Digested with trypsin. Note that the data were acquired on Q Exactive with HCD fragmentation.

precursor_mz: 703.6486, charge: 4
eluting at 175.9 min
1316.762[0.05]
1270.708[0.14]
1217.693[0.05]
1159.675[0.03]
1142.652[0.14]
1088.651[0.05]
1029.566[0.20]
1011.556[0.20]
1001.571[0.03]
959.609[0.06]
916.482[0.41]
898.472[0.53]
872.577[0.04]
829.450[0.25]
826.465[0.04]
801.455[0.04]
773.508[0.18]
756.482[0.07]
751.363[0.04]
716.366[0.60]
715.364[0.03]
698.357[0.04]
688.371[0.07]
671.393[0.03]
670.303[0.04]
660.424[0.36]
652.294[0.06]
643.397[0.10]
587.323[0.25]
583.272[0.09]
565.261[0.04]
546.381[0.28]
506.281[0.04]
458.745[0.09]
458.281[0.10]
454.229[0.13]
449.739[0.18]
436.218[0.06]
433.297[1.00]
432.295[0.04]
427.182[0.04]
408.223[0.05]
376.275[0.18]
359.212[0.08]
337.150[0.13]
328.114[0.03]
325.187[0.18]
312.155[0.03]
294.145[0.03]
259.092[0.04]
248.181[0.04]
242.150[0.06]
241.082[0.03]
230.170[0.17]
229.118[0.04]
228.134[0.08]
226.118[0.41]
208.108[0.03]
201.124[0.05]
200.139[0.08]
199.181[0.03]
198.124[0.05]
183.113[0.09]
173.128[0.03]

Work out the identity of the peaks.
376.275 is y(1); 433.297 is y(2); 546.381 is y(3); 660.424 is y(4); 773.508 is y(5); 872.577 is y(6); 959.609 is y(7); 1088.651 is y(8); 1217.693 is y(9); 1316.762 is y(10); 359.212 is b(1); 458.281 is b(2); 587.323 is b(3); 716.366 is b(4); 829.450 is b(5); 916.482 is b(6); 1029.566 is b(7); 1142.652 is b(8); 1270.708 is b(9); 643.397 is y(4)-NH3; 756.482 is y(5)-NH3; 826.465 is y(13)-H2O^2+; 698.357 is b(4)-H2O; 898.472 is b(6)-H2O; 1011.556 is b(7)-H2O; 688.371 is a(4); 801.455 is a(5); 1001.571 is a(7); 173.128 is int. IS-CO; 183.113 is int. IS-H2O; 198.124 is int. QP-CO; 200.139 is int. QV-CO; 201.124 is int. IS; 226.118 is int. QP; 228.134 is int. QV; 229.118 is int. VE; 241.082 is int. EE-H2O; 242.150 is int. LQ; 259.092 is int. EE; 325.187 is int. PQV; 454.229 is int. PQVE; 583.272 is int. PQVEE; 670.303 is int. PQVEES; 230.170 is tag ion

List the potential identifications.
#1 (+229.16)-EVEEISLLQPQVEESVLNLGK(+229.16)	0.99

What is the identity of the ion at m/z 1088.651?
The peak at m/z 1088.651 is assigned to y(8), which represents the last 8 residues (ESVLNLGK), charge 1+.

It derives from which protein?
Nucleolar protein 56 (NOP56, O00567), residues 21 to 41.

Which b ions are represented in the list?
b1, b2, b3, b4, b5, b6, b7, b8 and b9.